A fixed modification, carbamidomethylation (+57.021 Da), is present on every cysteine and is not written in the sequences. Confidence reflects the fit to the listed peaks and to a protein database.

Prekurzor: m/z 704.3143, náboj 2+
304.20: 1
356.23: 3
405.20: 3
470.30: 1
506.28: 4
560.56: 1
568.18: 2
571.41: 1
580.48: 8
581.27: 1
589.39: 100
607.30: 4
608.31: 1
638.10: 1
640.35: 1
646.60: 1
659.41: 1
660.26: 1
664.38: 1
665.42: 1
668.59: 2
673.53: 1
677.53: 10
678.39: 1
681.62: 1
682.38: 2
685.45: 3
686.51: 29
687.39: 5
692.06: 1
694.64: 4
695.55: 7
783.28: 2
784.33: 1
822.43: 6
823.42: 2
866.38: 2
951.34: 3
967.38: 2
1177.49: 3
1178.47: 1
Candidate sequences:
1. ETPEENTTTTER [0.99]
Modified residues: none
Share of listed intensity explained: 61%
Cleavages seen: 7 of 11
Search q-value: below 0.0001
Neutral mass: 1406.614 Da
Order not shown by the fragments: E1-T2, P3-E4, N6-T7, E11-R12
Ion assignments: {"589.39": "y10++", "695.55": "precursor-H2O++", "822.43": "y7", "607.30": "y5", "506.28": "y4", "405.20": "y3", "951.34": "y8", "1177.49": "y10", "783.28": "b7-H2O", "823.42": "y7 isotope", "1178.47": "y10 isotope", "608.31": "y5 isotope", "304.20": "y2"}

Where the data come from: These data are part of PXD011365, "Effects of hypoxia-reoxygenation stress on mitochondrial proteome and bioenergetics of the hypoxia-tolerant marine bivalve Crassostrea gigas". The biological source of the sample is Magallana gigas. Conditions of this sample: material: gill mitochondria; extract: phosphoprotein-enriched mitochondrial proteins. The protease used was trypsin. Fragment masses are of low resolution, good to about 0.5 m/z.